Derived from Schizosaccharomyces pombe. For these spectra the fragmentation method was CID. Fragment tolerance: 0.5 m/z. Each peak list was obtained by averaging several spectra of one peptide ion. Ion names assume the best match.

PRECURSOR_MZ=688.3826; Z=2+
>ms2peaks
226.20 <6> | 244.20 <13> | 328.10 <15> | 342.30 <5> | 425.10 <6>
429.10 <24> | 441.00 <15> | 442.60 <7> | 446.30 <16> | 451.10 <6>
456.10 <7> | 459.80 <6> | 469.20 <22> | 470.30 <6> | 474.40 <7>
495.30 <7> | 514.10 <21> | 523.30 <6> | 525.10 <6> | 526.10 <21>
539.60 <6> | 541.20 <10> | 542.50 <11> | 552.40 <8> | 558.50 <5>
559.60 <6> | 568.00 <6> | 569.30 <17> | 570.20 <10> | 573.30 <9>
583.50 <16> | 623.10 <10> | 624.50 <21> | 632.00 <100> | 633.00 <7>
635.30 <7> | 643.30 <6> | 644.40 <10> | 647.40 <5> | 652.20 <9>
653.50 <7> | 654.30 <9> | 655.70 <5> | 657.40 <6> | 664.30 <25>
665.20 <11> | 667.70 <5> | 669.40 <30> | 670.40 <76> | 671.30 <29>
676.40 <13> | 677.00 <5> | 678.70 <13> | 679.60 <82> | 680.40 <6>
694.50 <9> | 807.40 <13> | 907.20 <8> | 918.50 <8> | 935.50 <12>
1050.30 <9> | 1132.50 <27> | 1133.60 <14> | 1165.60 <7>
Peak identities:
y2 +PK 244.20
y4 +PQ 469.20
y6 +PK 694.50
y7 +L 807.40
y8 +Q 935.50
y10 +DD 1165.60
y10++ 583.50
y11++ +P 632.00
b4 441.00
b5 +Q 569.30
b10 1132.50
y4-H2O 451.10
y8-NH3 918.50
b6-H2O 664.30
a5 541.20
a6 654.30
prec-H2O++ 679.60
y4 isotope 470.30
b10 isotope 1133.60
Call: IPDDQLPKPQPK
Probability correct: 0.99
Modified residues: none
Formula: C62H102N16O19
Monoisotopic mass: 1374.7507 Da
Intensity explained: 44%
Source protein: Upstream activation factor subunit spp27 (spp27, O74503)
Position in protein: 194-205
Stretches of unproven order: P7-K8, P9-Q10, P11-K12